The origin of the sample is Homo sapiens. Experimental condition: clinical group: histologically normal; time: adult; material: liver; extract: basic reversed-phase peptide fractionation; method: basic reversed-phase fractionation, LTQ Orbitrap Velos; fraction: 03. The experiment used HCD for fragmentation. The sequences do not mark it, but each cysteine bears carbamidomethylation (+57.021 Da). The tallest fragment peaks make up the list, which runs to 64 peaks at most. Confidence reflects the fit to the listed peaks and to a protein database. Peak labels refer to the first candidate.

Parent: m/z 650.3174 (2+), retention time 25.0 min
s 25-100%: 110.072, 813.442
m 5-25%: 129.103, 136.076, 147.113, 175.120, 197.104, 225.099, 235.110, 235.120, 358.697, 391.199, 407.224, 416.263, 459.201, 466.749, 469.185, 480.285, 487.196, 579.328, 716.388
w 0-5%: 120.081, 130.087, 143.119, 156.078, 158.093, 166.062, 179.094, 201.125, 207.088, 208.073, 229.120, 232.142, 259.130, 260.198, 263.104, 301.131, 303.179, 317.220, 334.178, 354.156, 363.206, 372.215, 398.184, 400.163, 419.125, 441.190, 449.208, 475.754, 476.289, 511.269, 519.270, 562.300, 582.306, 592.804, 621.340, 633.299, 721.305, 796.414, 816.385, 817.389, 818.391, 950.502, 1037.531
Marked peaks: 110.07 -> immonium H, 120.08 -> immonium F, 136.08 -> immonium Y, 158.09 -> y1-NH3, 175.12 -> y1, 197.10 -> internal SH-CO, 207.09 -> internal SH-H2O, 225.10 -> internal SH, 232.14 -> y2, 235.11 -> a2, 235.12 -> internal HP, 263.10 -> b2, 301.13 -> internal HY, 303.18 -> y3, 358.70 -> y6^2, 398.18 -> internal PHY, 407.22 -> y7^2, 416.26 -> y4, 459.20 -> a4, 469.19 -> b4-H2O, 475.75 -> y8^2, 487.20 -> b4, 511.27 -> internal PHYL, 519.27 -> y9^2, 562.30 -> y5-NH3, 579.33 -> y5, 582.31 -> internal PHYLA, 592.80 -> y10^2, 716.39 -> y6, 721.31 -> b6, 796.41 -> y7-NH3, 813.44 -> y7, 950.50 -> y8, 1037.53 -> y9
Likeliest peptide: DFSHPHYLAGR
Probability: 0.99
Modified residues: none | Chemical formula: C59H82N18O16 | Calculated mass: 1298.6156 Da | Mass error: +3.6 ppm | From protein: Cytosolic non-specific dipeptidase (CNDP2, Q96KP4) | Protein positions: 388-398 | Precursor neutral mass: 1298.620 Da | Residues the ladder does not order: none